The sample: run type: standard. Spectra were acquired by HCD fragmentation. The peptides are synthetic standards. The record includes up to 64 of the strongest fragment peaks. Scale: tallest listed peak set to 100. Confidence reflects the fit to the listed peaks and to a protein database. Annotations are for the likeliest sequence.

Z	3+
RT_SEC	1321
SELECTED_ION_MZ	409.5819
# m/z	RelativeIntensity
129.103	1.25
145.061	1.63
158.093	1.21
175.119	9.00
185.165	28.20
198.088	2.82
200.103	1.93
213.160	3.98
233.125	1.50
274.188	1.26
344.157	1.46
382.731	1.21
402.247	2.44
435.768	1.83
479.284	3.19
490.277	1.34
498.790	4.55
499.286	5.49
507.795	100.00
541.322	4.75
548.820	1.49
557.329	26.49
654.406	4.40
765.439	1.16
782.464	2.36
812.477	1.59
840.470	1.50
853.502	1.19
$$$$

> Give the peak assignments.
{"145.061": "internal GS", "158.093": "y(1)-NH3", "175.119": "y(1)", "185.165": "a(2)", "200.103": "internal AQ", "213.160": "b(2)", "274.188": "y(2)", "344.157": "internal GSAQ", "402.247": "y(3)", "435.768": "y(7) 2+", "479.284": "y(8) 2+", "498.790": "y(9)-H2O 2+", "499.286": "y(9)-NH3 2+", "507.795": "y(9) 2+", "541.322": "y(4)-NH3", "548.820": "y(10)-NH3 2+", "557.329": "y(10) 2+", "654.406": "y(5)-NH3", "782.464": "y(6)-NH3", "853.502": "y(7)-NH3"}

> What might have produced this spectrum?
LVGSAQIRQVR
Estimated confidence: 99%